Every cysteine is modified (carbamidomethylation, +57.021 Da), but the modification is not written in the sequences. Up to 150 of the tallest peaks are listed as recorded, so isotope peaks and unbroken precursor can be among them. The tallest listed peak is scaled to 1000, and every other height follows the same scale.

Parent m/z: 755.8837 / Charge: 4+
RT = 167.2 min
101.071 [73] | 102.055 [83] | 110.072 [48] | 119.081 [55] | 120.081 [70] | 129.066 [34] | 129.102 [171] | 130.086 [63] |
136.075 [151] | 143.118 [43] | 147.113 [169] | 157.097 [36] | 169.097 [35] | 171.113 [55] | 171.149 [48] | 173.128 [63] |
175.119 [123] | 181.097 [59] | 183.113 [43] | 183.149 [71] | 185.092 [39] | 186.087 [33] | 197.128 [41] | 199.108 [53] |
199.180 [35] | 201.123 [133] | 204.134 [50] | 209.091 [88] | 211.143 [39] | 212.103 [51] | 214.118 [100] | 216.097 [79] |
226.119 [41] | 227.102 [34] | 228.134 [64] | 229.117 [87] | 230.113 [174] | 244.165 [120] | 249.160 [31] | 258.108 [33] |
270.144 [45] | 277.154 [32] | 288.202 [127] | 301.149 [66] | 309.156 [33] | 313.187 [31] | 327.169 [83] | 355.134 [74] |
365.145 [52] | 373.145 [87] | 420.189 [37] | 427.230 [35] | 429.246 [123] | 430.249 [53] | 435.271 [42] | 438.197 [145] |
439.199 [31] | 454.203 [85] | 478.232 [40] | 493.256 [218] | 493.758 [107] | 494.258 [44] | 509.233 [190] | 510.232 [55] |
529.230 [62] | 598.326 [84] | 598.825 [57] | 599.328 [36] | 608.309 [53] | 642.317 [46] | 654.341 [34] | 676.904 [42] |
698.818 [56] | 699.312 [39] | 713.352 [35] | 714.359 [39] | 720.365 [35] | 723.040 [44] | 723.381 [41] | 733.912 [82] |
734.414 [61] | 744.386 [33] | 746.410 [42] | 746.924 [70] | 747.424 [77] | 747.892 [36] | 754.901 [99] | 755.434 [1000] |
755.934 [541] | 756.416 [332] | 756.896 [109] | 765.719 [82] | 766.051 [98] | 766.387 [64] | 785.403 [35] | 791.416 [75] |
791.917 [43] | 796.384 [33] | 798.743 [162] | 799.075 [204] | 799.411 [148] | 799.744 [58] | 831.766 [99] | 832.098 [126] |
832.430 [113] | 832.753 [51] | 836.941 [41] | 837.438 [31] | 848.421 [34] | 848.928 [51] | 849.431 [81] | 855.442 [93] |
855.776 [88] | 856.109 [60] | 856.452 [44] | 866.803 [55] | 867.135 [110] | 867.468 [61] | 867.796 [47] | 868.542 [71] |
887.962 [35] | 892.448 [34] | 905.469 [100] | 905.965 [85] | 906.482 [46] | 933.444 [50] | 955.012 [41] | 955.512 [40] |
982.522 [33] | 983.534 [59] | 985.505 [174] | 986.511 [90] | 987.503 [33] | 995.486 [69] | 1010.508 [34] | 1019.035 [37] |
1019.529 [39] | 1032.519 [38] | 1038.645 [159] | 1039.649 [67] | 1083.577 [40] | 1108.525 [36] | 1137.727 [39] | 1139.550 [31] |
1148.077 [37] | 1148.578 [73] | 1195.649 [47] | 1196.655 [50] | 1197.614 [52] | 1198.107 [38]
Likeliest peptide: EPTQAVVEEQVLDKEEPLPEEQRQAK with an M+1 precursor
Reliability: 90%
Runners-up: none found
PTMs: none | Molecular formula: C129H211N35O48 | Theoretical neutral mass: 3018.5146 Da | Protein: Band 4.1-like protein 2 (EPB41L2, O43491) | Position in protein: 101-126 | Observed mass: 3019.506 Da (M+1 peak)
Annotated peaks:
- 493.256: y8++
- 799.075: y20+++ 13C
- 509.233: b5-H2O
- 985.505: y8
- 129.102: y1-H2O
- 147.113: y1
- 798.743: y20+++
- 799.411: y20+++ 13C2
- 438.197: b4-H2O
- 201.123: y2-NH3
- 832.098: y21+++ 13C
- 832.430: y21+++ 13C2
- 493.758: y8++ 13C
- 905.469: y15++
- 831.766: y21+++
- 766.051: y19+++ 13C
- 855.442: y22+++
- 986.511: y8 13C
- 209.091: b2-H2O
- 855.776: y22+++ 13C
- 905.965: y15++ 13C
- 598.326: y10++
- 102.055: a1
- 327.169: internal PTQ
- 765.719: y19+++
- 849.431: y14++ 13C
- 791.416: y13++
- 101.071: imm Q
- 1148.578: y19++ 13C
- 301.149: internal TQA
- 766.387: y19+++ 13C2
- 130.086: y1-NH3
- 856.109: y22+++ 13C2
- 799.744: y20+++ 13C3
- 598.825: y10++ 13C
- 510.232: b5-H2O 13C
- 608.309: b6-H2O
- 199.108: a2
- 1197.614: y20++
- 848.928: y14++
- 1196.655: y10 13C
- 1195.649: y10
- 494.258: y8++ 13C2
- 791.917: y13++ 13C
- 955.012: y16++
- 955.512: y16++ 13C
- 1019.529: y17++ 13C
- 1198.107: y20++ 13C
- 1148.077: y19++
- 1019.035: y17++
- 599.328: y10++ 13C2
- 848.421: b15++
- 227.102: b2
- 309.156: internal PTQ-H2O
- 439.199: b4-H2O 13C

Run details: Material from Homo sapiens was analysed. Sample details: material: cell line; strain: TYKNUCP. The proteins underwent trypsin digestion. MS/MS fragmentation: HCD.